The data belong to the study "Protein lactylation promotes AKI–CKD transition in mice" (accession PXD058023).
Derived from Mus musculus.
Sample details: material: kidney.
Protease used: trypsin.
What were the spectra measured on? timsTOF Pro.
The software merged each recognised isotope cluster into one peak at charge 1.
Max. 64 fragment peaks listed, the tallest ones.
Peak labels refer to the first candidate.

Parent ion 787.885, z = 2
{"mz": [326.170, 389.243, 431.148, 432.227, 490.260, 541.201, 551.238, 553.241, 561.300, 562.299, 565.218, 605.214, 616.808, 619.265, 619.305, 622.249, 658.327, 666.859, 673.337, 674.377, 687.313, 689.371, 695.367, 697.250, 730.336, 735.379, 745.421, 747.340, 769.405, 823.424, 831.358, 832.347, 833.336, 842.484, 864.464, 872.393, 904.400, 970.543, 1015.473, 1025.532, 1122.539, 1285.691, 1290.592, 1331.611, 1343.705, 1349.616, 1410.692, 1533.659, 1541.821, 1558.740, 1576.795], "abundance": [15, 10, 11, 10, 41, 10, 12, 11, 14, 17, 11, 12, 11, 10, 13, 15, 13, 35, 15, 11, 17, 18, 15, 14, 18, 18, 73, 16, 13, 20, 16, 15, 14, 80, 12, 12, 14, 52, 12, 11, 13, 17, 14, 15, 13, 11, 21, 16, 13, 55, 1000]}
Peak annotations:
| m/z | ion |
|---|---|
| 432.227 | y(3)+ +WAR |
| 745.421 | y(5)+ +K[Lactyl]L |
| 842.484 | y(6)+ +P |
| 970.543 | y(7)+ +Q |
| 1285.691 | y(10)+ +SEV |
| 605.214 | b(5)+ |
Ranked matches:
1. EC[Carbamidomethyl]SEVQPK[Lactyl]LWAR 35%
Measured neutral mass: 1573.755 Da